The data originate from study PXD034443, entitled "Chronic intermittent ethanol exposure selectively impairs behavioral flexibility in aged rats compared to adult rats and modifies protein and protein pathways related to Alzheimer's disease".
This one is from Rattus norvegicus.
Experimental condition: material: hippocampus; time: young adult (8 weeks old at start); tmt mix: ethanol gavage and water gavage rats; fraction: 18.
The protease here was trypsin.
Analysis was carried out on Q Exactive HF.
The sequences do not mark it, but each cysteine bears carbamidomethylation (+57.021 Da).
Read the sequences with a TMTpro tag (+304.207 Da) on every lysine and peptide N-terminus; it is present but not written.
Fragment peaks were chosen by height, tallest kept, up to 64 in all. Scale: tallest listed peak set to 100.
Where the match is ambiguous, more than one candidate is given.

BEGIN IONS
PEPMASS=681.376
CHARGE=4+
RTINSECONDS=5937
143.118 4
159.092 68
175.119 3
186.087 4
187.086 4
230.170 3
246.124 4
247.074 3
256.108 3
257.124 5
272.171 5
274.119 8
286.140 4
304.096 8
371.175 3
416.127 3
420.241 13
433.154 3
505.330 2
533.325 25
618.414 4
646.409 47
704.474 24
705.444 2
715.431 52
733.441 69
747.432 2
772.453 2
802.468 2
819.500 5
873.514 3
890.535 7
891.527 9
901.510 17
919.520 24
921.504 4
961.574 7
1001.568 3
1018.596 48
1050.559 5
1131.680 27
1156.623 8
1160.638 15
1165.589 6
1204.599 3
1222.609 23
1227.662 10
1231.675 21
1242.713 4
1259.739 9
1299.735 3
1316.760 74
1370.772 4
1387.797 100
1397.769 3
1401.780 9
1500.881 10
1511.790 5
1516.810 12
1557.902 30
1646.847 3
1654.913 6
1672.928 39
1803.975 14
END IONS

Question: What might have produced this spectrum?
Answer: {"DLLSWMDGIAGQIGAADKPR": "firm"}

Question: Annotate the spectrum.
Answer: imm W (159.092), y1 (175.119), internal-GQ (186.087), internal-SW-CO (246.124), internal-MD (247.074), internal-SW-H2O (256.108), internal-AGQ (257.124), y2 (272.171), internal-SW (274.119), internal-DGI (286.140), internal-MDG (304.096), b1 (420.241), internal-WMD (433.154), a2 (505.330), b2 (533.325), a3 (618.414), b3 (646.409), y3 (704.474), a4 (705.444), b4-H2O (715.431), b4 (733.441), y4-NH3 (802.468), y4 (819.500), y5-NH3 (873.514), y5 (890.535), a5 (891.527), b5-H2O (901.510), b5 (919.520), y6 (961.574), y7-NH3 (1001.568), y7 (1018.596), b6 (1050.559), y8 (1131.680), b7 (1165.589), b8-H2O (1204.599), b8 (1222.609), y9-NH3 (1242.713), y9 (1259.739), y10-NH3 (1299.735), y10 (1316.760), y11-NH3 (1370.772), y11 (1387.797), y12 (1500.881), y13 (1557.902), y14-H2O (1654.913), y14 (1672.928), y15 (1803.975)

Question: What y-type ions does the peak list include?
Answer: y1, y2, y3, y4, y5, y6, y7, y8, y9, y10, y11, y12, y13, y14 and y15.

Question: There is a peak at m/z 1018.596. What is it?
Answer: That's y7 at m/z 1018.596, in other words the last 7 residues (GAADKPR), charge 1+.

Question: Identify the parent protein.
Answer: Spectrin, beta, non-erythrocytic 4 (Sptbn4, A0A0G2K677), residues 1997 to 2016 (shared; other genes: 1).